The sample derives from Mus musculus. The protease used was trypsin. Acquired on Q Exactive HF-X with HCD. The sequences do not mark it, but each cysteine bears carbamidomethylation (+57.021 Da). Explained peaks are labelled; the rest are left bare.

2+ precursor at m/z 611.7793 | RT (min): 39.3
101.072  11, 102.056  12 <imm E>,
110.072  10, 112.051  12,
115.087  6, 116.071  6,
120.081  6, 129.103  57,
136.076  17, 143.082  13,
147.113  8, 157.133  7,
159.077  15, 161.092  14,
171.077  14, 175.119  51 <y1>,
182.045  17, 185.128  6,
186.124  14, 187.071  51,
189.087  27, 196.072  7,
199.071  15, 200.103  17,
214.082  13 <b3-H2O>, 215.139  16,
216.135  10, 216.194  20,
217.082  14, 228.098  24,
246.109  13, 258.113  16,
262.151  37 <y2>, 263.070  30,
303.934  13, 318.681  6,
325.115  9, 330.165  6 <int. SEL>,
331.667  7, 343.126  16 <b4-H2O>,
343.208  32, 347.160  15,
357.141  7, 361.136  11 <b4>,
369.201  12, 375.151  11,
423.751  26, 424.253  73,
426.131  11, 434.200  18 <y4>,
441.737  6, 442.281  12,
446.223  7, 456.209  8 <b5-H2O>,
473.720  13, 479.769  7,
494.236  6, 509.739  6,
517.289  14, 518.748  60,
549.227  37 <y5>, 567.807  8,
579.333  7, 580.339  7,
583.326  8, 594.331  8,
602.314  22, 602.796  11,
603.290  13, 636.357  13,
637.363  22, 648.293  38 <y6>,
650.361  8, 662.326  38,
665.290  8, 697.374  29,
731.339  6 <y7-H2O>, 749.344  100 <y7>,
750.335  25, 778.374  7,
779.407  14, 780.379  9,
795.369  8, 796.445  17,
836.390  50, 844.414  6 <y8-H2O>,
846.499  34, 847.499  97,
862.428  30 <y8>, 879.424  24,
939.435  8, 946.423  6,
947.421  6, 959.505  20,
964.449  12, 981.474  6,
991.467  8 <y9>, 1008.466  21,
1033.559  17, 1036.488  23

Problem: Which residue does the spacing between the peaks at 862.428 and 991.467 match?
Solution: Subtraction gives 129.039, which matches the residue mass of glutamate (E) (129.043).

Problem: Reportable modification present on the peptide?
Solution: No, none.

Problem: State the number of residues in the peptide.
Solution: Number of residues: 12.

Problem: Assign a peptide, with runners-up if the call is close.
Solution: GSSELTVDGDSR 99%
Another precursor seems to contribute: DM(+15.99)YVNTIGHR/2 at m/z 611.29, with b2 (263.07) | y3 (369.20) | b3 (426.13) | y6 (697.37) | y7 (796.45) | y8 (959.51)